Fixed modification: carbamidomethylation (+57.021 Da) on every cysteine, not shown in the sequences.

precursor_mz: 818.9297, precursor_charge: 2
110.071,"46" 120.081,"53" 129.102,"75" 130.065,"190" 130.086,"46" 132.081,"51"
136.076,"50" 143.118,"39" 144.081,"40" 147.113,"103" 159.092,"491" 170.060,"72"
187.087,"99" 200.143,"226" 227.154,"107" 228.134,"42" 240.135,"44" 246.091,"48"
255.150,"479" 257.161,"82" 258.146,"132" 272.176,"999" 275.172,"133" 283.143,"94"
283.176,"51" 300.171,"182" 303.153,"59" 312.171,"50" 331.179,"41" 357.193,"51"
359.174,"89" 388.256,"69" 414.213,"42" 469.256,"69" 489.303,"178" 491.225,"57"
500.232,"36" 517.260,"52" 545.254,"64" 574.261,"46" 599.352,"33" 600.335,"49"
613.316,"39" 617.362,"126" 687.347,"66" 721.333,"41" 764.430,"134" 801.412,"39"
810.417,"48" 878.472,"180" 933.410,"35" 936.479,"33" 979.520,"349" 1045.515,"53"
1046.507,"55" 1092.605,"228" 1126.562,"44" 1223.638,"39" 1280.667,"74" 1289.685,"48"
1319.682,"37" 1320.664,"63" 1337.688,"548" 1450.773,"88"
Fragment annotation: a2 (272.176), y12 (1337.688), imm(W) (159.092), y8 (979.520), y9 (1092.605), b2 (300.171), y7 (878.472), y4 (489.303), y6 (764.430), y2 (275.172), y2-NH3 (258.146), y5 (617.362), y1 (147.113), LGGM internal (359.174), y13 (1450.773), y2-H2O (257.161), y1-H2O (129.102), y11 (1280.667), y3 (388.256), b5 (545.254), y12-NH3 (1320.664), TNFQ internal (491.225), imm(F) (120.081), a5 (517.260), b3 (357.193), y5-NH3 (600.335), GGM internal (246.091), parent-NH3 2+ (810.417), y1-NH3 (130.086), b4 (414.213), LGG internal (228.134), y10 (1223.638), y12-H2O (1319.682), y5-H2O (599.352)
Proposed peptide: WLGGMLTNFQTIQK (confident)
PTMs: none; Elemental formula: C75H117N19O20S; Calculated mass: 1635.8443 Da; Precursor mass error: +0.3 ppm; Protein: Small ribosomal subunit protein uS2 (rpsB, A0A857DI87); Residues whose order the peaks leave open: none

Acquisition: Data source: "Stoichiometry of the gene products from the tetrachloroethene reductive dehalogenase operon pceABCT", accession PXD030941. Sample species: Dehalobacter restrictus. Enzyme: trypsin. Fragment spectra were generated by HCD and measured on Orbitrap Exploris 480.